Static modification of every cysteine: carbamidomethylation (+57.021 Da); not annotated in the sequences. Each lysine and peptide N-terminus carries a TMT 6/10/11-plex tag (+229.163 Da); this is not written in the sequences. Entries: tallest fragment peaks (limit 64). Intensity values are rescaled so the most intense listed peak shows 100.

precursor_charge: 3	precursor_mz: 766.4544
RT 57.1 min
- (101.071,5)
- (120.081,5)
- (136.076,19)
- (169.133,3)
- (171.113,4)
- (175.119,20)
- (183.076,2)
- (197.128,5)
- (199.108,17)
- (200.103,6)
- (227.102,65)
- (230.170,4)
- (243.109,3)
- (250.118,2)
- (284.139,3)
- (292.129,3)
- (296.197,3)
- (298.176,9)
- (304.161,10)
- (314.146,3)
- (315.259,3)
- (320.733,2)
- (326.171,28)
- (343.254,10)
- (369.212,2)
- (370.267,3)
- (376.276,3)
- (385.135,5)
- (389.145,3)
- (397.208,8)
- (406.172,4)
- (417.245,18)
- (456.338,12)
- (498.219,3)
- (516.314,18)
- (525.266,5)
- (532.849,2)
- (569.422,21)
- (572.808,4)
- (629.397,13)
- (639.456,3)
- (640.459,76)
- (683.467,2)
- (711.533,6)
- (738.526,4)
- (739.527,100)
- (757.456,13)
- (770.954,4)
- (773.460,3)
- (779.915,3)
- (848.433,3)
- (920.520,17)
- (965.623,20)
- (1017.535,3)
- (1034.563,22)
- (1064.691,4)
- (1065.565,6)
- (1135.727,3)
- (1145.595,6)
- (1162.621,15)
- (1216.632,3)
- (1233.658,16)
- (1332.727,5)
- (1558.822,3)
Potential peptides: {"ILLAVPEVAQNYQIVLER": 0.99}
Formula: C103[13C]4H178N25[15N]O29 | Monoisotopic mass: 2296.3358 Da | Error: +2.4 ppm | Cleavages seen: 16 of 17 | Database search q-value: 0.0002 | Order not fixed by the main ion series: P6-E7
Peaks accounted for:
Q immonium	101.071
Y immonium	136.076
internal-VP-CO	169.133
internal-AV	171.113
y1	175.119
internal-VP	197.128
internal-PE-CO	199.108
internal-AQ	200.103
internal-PE	227.102
whole tag	230.170
internal-QN	243.109
internal-YQ	292.129
y2	304.161
internal-AQN	314.146
a1	315.259
internal-VPE	326.171
b1	343.254
internal-AVPE	397.208
internal-QNY	406.172
y3	417.245
b2	456.338
y4	516.314
internal-PEVAQ	525.266
b3	569.422
y9-H2O++	572.808
y5	629.397
b4	640.459
a5	711.533
b5	739.527
y6	757.456
y13++	779.915
y7	920.520
b7	965.623
y8-NH3	1017.535
y8	1034.563
b8	1064.691
b9	1135.727
y9-NH3	1145.595
y9	1162.621
y10-NH3	1216.632
y10	1233.658
y11	1332.727
y13	1558.822

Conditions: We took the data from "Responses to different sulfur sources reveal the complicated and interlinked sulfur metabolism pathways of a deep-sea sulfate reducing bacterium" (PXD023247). The analysed material came from Oceanidesulfovibrio marinus. Recorded for this sample: run type: fraction series; strain: CS1; material: cells. The peptides come from proteins digested with trypsin. The instrument in this experiment was Q Exactive Plus; ions were fragmented by HCD.